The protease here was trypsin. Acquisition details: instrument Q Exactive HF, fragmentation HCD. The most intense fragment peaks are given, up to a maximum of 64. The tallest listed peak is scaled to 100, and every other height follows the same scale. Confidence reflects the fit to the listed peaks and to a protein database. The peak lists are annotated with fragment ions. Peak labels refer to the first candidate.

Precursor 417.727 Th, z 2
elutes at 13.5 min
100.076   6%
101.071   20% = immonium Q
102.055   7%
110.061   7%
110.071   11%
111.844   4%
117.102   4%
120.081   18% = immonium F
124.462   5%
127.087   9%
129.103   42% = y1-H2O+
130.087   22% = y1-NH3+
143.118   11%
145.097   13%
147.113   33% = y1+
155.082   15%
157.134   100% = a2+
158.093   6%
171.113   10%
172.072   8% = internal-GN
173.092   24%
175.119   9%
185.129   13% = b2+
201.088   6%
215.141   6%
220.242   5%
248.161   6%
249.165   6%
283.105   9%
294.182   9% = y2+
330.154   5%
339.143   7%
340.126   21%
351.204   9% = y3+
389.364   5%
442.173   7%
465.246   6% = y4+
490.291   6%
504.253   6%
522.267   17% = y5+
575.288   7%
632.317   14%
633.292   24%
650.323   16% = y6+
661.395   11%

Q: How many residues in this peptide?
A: 8 amino acid residues.

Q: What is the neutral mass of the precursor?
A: 833.439 Da, calculated as (m/z − 1.00728) × 2.

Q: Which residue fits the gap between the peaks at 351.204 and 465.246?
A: The gap is 114.042, which matches asparagine (N), residue mass 114.043.

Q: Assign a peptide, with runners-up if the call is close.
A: AIQGNGFK, secure

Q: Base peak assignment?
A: At m/z 157.134: a2+, corresponding to the first 2 residues (AI), charge 1+, minus CO.

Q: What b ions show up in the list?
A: b2.

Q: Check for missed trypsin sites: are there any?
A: No site was missed.